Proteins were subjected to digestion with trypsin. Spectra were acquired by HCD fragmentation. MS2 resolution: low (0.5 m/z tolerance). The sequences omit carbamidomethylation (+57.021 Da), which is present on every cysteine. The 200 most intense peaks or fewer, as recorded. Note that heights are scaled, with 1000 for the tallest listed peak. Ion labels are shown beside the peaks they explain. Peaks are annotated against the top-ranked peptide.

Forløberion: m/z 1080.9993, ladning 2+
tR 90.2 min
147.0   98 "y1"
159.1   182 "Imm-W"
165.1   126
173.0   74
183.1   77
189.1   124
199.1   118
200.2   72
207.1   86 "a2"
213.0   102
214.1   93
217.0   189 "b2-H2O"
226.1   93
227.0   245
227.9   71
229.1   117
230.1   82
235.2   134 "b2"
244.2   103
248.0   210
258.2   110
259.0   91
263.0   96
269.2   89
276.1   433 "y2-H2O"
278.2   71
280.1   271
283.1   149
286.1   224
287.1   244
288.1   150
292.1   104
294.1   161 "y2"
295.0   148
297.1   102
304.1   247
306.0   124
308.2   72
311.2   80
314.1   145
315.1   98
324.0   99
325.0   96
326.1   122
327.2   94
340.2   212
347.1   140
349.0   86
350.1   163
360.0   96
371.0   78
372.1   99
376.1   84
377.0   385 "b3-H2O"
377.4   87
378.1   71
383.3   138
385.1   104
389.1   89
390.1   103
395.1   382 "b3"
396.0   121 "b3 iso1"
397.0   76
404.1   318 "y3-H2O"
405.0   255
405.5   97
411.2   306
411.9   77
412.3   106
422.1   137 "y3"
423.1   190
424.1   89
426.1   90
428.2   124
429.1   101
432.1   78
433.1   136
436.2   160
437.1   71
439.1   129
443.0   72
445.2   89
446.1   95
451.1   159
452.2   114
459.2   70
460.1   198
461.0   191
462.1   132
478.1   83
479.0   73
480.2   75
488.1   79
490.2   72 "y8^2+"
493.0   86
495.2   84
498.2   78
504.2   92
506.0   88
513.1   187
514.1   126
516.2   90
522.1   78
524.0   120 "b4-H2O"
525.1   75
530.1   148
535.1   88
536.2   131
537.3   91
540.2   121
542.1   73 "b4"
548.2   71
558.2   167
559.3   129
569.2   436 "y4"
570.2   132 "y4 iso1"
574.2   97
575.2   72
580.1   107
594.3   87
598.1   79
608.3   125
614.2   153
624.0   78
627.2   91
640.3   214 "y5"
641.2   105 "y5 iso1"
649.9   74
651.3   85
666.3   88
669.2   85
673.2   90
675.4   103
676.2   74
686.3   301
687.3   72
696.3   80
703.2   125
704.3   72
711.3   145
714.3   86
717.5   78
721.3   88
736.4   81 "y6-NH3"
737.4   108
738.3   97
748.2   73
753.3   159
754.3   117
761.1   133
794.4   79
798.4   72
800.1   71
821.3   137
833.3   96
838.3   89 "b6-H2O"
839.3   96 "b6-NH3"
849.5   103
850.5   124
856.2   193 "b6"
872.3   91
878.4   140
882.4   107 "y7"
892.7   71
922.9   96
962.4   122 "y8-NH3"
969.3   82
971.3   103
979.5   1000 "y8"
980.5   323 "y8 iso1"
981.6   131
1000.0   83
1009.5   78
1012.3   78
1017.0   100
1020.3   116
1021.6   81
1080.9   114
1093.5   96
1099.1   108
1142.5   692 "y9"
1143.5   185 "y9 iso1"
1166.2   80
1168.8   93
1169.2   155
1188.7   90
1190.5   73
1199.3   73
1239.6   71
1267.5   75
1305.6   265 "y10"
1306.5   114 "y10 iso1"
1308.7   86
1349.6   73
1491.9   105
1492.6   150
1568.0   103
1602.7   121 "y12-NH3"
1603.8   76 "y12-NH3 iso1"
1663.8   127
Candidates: {"FSCFQWYYPELAFQFK": "99%"}
Bonds covered: 12 of 15; Neutral mass: 2159.984 Da; Residues the ladder does not order: F1-S2, Q5-W6, E10-L11